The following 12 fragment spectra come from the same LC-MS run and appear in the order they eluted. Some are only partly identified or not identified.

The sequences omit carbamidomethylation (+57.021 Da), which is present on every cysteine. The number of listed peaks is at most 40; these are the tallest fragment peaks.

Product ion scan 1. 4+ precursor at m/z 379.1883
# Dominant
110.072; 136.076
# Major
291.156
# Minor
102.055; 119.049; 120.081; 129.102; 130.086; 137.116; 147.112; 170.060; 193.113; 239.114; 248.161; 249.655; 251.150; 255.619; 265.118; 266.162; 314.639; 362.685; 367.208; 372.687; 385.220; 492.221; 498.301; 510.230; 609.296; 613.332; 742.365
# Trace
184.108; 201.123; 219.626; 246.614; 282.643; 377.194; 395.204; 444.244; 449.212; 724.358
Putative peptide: HKEDVYEN[Deamidated]LHTK
Probability: 99%
Marked peaks: 102.055 = immonium E; 110.072 = immonium H; 129.102 = y1-18; 130.086 = y1-17; 136.076 = immonium Y; 147.112 = y1; 184.108 = y3-18^2+; 193.113 = y3^2+; 239.114 = internal HT; 246.614 = b4-18^2+; 248.161 = y2; 249.655 = y4^2+; 251.150 = internal LH; 255.619 = b4^2+; 266.162 = b2; 362.685 = y6-18^2+; 367.208 = a3; 377.194 = b3-18; 385.220 = y3; 395.204 = b3; 492.221 = b4-18; 498.301 = y4; 510.230 = b4; 609.296 = b5; 613.332 = y5; 724.358 = y6-18; 742.365 = y6

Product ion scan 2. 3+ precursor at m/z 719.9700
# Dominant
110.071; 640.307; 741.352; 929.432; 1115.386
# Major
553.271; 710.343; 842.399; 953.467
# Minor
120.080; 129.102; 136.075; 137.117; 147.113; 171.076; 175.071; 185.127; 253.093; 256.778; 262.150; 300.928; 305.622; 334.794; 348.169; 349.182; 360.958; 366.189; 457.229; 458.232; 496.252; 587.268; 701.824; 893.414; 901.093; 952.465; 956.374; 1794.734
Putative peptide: DSTSQHDDDNISTTSGFSSR with an M+1 precursor
Probability: 90%
Marked peaks: 110.071 = immonium H; 120.080 = immonium F; 175.071 = a2; 253.093 = internal HD; 262.150 = y2; 349.182 = y3; 496.252 = y4; 553.271 = y5; 640.307 = y6; 741.352 = y7; 842.399 = y8; 929.432 = y9; 1115.386 = b10

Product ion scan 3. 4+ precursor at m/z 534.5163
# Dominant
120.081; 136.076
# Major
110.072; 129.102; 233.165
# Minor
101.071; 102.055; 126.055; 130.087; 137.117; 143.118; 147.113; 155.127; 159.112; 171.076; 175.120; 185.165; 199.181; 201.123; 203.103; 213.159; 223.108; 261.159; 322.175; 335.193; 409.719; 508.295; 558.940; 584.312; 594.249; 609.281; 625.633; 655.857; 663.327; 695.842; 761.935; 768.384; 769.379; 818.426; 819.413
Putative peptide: FIAEHGASHLLEHVGQM[Oxidation]DK
Probability: 90%
Marked peaks: 101.071 = immonium Q; 102.055 = immonium E; 110.072 = immonium H; 120.081 = immonium F; 129.102 = y1-18; 130.087 = y1-17; 147.113 = y1; 233.165 = a2; 261.159 = b2; 558.940 = y15^3+; 625.633 = y17^3+; 663.327 = y18^3+; 769.379 = y14^2+

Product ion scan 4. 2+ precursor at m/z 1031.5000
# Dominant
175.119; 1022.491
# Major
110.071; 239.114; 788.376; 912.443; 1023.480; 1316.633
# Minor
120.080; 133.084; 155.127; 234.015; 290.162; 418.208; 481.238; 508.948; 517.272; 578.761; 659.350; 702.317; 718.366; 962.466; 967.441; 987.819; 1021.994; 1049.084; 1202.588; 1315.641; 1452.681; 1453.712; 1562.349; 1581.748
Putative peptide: HTLEQHNWNIEAAVQDR with an M+1 precursor
Probability: 35%
Other contenders: HTLEQHNWN[Deamidated]IEAAVQDR (35%); HTLEQ[Deamidated]HNWNIEAAVQDR (15%)
Marked peaks for the first candidate: 110.071 = immonium H; 175.119 = y1; 239.114 = b2; 418.208 = y3; 481.238 = b4; 517.272 = y4; 659.350 = y6; 788.376 = y7; 962.466 = y16^2+; 1021.994 = precursor-18^2+; 1022.491 = precursor-17^2+; 1315.641 = y11; 1316.633 = y11 isotope; 1452.681 = y12

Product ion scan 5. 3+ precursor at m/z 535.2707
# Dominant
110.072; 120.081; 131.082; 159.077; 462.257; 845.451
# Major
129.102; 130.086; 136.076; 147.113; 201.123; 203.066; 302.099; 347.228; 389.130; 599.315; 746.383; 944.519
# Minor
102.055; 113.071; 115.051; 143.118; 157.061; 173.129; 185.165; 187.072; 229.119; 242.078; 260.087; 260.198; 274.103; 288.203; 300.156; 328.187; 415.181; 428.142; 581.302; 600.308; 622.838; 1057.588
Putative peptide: TGSDADLVVFHN[Deamidated]SLK
Probability: 99%
Marked peaks: 110.072 = immonium H; 120.081 = immonium F; 129.102 = y1-18; 130.086 = y1-17; 131.082 = a2; 147.113 = y1; 159.077 = b2; 173.129 = internal SL-28; 187.072 = internal DA; 201.123 = internal SL; 203.066 = internal SD; 229.119 = internal DL; 242.078 = internal GSD-18; 260.087 = internal GSD; 260.198 = y2; 274.103 = internal SDA; 300.156 = internal ADL; 302.099 = internal DAD; 328.187 = internal DLV; 347.228 = y3; 389.130 = internal SDAD; 415.181 = internal DADL; 462.257 = y4; 581.302 = y5-18; 599.315 = y5; 746.383 = y6; 845.451 = y7; 944.519 = y8

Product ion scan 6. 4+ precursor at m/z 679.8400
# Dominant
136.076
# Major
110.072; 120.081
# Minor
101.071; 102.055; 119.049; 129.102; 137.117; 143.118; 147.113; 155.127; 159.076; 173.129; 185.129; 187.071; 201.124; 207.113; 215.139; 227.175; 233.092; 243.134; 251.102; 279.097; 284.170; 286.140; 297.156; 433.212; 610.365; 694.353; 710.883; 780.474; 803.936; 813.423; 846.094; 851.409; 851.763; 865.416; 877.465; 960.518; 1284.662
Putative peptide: YDDQAWARPPKPPTFGEFLSQHK with an M+1 precursor
Probability: 60%
Marked peaks: 101.071 = immonium Q; 102.055 = immonium E; 110.072 = immonium H; 120.081 = immonium F; 129.102 = y1-18; 136.076 = immonium Y; 147.113 = y1; 159.076 = internal GE-28; 173.129 = internal LS-28; 187.071 = internal GE; 201.124 = internal LS; 251.102 = a2; 279.097 = b2; 284.170 = y2; 694.353 = y12^2+; 960.518 = y17-17^2+

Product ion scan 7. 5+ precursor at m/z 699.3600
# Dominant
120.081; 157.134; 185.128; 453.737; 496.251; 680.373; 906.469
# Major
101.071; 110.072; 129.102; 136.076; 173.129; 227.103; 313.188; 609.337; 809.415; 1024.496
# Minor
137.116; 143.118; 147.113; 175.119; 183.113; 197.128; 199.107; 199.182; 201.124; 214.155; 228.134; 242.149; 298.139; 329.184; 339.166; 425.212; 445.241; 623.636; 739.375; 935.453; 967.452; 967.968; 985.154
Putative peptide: AIQINPAFADAHSNLASIHKDSGNIPEAIASYR with an M+1 precursor
Probability: 70%
Other contenders: AIQINPAFADAHSN[Deamidated]LASIHKDSGNIPEAIASYR (5%); AIQIN[Deamidated]PAFADAHSNLASIHKDSGNIPEAIASYR (5%); AIQINPAFADAHSNLASIHKDSGN[Deamidated]IPEAIASYR (5%)
Marked peaks for the first candidate: 101.071 = immonium Q; 110.072 = immonium H; 120.081 = immonium F; 136.076 = immonium Y; 157.134 = a2; 173.129 = internal SI-28; 175.119 = y1; 183.113 = internal SI-18; 185.128 = b2; 199.107 = internal PE-28; 201.124 = internal SI; 214.155 = internal IQ-28; 227.103 = internal PE; 228.134 = internal IN; 242.149 = internal IQ; 298.139 = internal PEA; 313.188 = b3; 425.212 = y3; 453.737 = y8^2+; 496.251 = y4; 609.337 = y5; 680.373 = y6; 809.415 = y7; 906.469 = y8

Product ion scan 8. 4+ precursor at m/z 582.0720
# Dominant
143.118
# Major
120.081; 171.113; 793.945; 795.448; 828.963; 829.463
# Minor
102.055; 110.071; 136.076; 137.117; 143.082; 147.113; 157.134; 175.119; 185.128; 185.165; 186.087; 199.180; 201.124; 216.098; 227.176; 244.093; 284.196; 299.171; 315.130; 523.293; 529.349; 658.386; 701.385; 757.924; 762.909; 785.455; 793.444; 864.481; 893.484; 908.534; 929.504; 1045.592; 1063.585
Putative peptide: AVLANEAAALNLEHLHEVAALR
Probability: 99%
Marked peaks: 102.055 = immonium E; 110.071 = immonium H; 143.082 = internal AA; 143.118 = a2; 157.134 = internal LA-28; 171.113 = b2; 175.119 = y1; 185.128 = internal LA; 186.087 = internal AN; 216.098 = internal NE-28; 244.093 = internal NE; 284.196 = b3; 299.171 = internal LAN; 315.130 = internal ANE; 523.293 = y9^2+; 529.349 = y5; 658.386 = y6; 701.385 = y12^2+; 757.924 = y13^2+; 793.444 = y14^2+; 793.945 = y14^2+ isotope; 795.448 = y7; 828.963 = y15^2+; 829.463 = y15^2+ isotope; 864.481 = y16^2+; 908.534 = y8; 1045.592 = y9

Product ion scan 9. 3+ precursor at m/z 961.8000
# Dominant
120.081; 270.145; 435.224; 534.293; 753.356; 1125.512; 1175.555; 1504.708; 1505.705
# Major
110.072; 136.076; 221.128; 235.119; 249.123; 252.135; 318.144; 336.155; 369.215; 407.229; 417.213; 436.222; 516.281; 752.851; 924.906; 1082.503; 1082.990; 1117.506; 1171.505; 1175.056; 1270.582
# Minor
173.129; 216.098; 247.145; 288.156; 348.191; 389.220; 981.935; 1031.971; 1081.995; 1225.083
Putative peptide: VSTFVVSTVNTQDPHVNAFFQECQK with an M+1 precursor
Probability: 90%
Marked peaks: 110.072 = immonium H; 120.081 = immonium F; 216.098 = internal NT; 221.128 = internal TF-28; 235.119 = internal PH; 247.145 = internal FV; 249.123 = internal TF; 270.145 = b3-18; 288.156 = b3; 318.144 = internal STF-18; 336.155 = internal STF; 348.191 = internal TFV; 407.229 = a4; 417.213 = b4-18; 435.224 = b4; 516.281 = b5-18; 534.293 = b5; 752.851 = y12^2+; 753.356 = y12^2+ isotope; 924.906 = y15^2+; 981.935 = y16^2+; 1081.995 = y18^2+; 1082.503 = y18^2+ isotope; 1125.512 = y19^2+; 1171.505 = y9; 1175.056 = y20^2+; 1175.555 = y20^2+ isotope; 1270.582 = y10; 1504.708 = y12; 1505.705 = y12 isotope

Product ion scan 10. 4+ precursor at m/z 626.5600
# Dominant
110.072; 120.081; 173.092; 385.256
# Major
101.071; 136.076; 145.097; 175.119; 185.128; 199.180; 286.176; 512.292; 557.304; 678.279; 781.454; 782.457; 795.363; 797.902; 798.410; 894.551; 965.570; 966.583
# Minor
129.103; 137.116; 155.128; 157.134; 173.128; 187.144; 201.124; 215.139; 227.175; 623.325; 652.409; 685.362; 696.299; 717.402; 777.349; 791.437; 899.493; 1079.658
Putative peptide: EDVHSQVICEVAHVTLQGDPLR with an M+1 precursor
Probability: 90%
Marked peaks: 101.071 = immonium Q; 110.072 = immonium H; 175.119 = y1; 385.256 = y3; 557.304 = y5; 678.279 = b6-18; 685.362 = y6; 696.299 = b6; 777.349 = b7-18; 795.363 = b7; 797.902 = y14^2+; 798.410 = y14^2+ isotope; 899.493 = y8

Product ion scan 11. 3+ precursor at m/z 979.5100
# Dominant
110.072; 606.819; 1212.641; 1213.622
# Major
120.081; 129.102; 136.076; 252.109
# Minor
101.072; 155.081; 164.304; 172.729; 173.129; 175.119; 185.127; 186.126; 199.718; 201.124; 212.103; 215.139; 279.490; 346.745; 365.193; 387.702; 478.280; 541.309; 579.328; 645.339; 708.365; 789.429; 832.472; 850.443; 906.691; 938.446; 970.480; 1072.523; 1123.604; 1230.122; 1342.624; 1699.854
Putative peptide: HNLITEMVALNPDFKPPADYKPPATR with an M+1 precursor
Probability: 60%
Other contenders: HNLITEMVALN[Deamidated]PDFKPPADYKPPATR (30%)
The 1 Da shift has two readings: isotope or deamidation.
Marked peaks for the first candidate: 110.072 = immonium H; 120.081 = immonium F; 136.076 = immonium Y; 175.119 = y1; 185.127 = internal AL; 212.103 = internal NP; 215.139 = internal IT; 252.109 = b2; 365.193 = b3; 478.280 = b4; 541.309 = y5; 579.328 = b5; 606.819 = y11^2+; 708.365 = b6; 832.472 = y7; 850.443 = y15^2+; 1212.641 = y11; 1699.854 = y15

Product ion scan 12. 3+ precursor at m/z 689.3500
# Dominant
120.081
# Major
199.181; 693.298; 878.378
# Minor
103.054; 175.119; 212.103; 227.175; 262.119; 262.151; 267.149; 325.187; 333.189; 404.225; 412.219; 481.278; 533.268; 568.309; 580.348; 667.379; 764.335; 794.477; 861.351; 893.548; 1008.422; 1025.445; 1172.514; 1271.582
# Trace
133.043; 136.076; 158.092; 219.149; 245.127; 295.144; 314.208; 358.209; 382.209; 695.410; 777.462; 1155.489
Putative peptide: LISPNLGVVFFNACEAASR with an M+1 precursor
Probability: 90%
Marked peaks: 120.081 = immonium F; 133.043 = immonium C(cam); 158.092 = y1-17; 175.119 = y1; 199.181 = a2; 212.103 = internal PN; 227.175 = b2; 245.127 = y2-17; 262.119 = internal FN; 262.151 = y2; 267.149 = internal FF-28; 295.144 = internal FF; 314.208 = b3; 325.187 = internal PNL; 333.189 = y3; 382.209 = internal PNLG; 404.225 = y4; 412.219 = internal ISPN; 481.278 = internal PNLGV; 533.268 = y5; 580.348 = internal PNLGVV; 693.298 = y6; 695.410 = b7; 764.335 = y7; 794.477 = b8; 861.351 = y8-17; 878.378 = y8; 893.548 = b9; 1008.422 = y9-17; 1025.445 = y9; 1155.489 = y10-17; 1172.514 = y10; 1271.582 = y11

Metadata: The sample is from Homo sapiens. Recorded for this sample: material: formalin-fixed paraffin-embedded tumor tissue; clinical group: diffuse large B-cell lymphoma; mixed: patient tumor and super-SILAC cell line standard; extract: tryptic peptides, strong anion exchange fractionation. Digested with trypsin. Fragmentation was carried out by HCD.